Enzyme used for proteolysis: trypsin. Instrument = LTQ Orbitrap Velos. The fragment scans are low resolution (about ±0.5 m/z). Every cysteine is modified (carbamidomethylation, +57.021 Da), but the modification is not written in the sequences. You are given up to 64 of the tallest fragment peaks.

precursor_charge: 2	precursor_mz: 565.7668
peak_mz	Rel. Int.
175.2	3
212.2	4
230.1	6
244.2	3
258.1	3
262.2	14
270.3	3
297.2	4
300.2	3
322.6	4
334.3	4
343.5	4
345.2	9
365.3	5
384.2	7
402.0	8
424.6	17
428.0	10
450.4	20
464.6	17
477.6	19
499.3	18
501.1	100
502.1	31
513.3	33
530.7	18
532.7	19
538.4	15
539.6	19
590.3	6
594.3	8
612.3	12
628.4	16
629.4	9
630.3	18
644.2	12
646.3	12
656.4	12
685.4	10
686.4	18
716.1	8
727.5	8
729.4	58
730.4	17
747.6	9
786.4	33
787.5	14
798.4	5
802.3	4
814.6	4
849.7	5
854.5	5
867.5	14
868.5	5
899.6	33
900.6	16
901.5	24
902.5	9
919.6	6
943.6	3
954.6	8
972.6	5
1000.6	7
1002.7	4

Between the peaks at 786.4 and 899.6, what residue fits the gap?
The distance between the peaks is 113.2, which fits the residue mass of leucine or isoleucine (L/I), 113.1.

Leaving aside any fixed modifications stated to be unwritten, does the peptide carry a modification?
No modification to report.

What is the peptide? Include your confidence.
{"AGGMEGPEGLGR": 0.99}

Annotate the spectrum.
- 175.2: y1
- 343.5: y7^2
- 345.2: y3
- 513.3: y5-H2O
- 530.7: y11^2
- 628.4: y6
- 685.4: y7
- 729.4: b8
- 730.4: b8 M+1
- 786.4: b9
- 787.5: b9 M+1
- 814.6: y8
- 899.6: b10
- 900.6: b10 M+1
- 1002.7: y10

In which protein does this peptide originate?
Rap guanine nucleotide exchange factor-like 1 (RAPGEFL1, Q9UHV5), residues 204 to 215.